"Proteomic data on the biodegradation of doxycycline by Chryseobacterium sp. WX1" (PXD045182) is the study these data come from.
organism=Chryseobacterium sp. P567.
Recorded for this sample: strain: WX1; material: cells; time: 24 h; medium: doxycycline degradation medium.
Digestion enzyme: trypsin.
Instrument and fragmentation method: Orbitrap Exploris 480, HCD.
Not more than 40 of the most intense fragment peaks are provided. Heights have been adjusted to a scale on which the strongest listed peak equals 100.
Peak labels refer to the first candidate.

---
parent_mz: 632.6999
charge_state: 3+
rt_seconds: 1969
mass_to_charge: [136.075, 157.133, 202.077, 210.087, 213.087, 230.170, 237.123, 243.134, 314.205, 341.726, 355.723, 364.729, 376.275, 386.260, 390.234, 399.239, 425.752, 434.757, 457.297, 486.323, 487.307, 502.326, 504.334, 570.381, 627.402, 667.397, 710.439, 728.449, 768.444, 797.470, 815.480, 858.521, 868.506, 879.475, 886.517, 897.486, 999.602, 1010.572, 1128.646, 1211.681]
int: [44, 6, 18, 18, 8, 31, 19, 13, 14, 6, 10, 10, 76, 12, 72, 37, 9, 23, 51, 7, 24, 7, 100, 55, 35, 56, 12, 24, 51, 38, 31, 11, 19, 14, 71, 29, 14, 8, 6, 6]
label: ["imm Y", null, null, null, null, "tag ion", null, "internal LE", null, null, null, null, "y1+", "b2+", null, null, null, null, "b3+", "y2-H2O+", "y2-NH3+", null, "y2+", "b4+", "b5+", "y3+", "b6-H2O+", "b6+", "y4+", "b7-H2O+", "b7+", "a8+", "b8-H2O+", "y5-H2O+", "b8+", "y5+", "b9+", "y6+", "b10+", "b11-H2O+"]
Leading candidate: (tmt)-GVAIGTSALETYQK(tmt) - firm, 99%
PTMs: a TMT 6/10/11-plex tag on the N-terminus and a TMT 6/10/11-plex tag on K14
Theoretical neutral mass: 1895.0770 Da
Mass error: +0.5 ppm
Backbone bonds with an ion: 12 of 13
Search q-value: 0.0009
Precursor neutral mass: 1895.078 Da
Peptide ends: one end was not made by the enzyme